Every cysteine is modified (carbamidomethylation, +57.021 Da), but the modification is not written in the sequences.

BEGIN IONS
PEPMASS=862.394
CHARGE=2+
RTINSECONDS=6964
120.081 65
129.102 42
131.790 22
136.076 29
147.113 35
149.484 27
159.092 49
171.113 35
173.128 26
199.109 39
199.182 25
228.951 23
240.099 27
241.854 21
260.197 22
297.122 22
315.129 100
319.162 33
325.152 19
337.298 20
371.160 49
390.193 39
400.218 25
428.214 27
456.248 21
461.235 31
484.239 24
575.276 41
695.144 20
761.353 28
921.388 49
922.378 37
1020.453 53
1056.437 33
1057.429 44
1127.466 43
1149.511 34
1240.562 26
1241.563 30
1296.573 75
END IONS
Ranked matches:
- [Acetyl]-GTGGIFEVCWNAAGDK (0.80)
- something unlisted (0.20)
Observed mass: 1722.773 Da
What each peak is: y1 +K 147.113, y3 +GD 319.162, y4 +A 390.193, y5 +A 461.235, y7 +WN 761.353, y8 +C 921.388, y9 +V 1020.453, y11 +FE 1296.573, b4 315.129, b5 +I 428.214, b6 +F 575.276, b10 1149.511, y1-H2O 129.102, b3-H2O 240.099, b4-H2O 297.122, a5 400.218, int GI 171.113, F immonium 120.081, W immonium 159.092

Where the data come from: The origin of the sample is Mus musculus. The digest was prepared with trypsin. Dissociation method: HCD.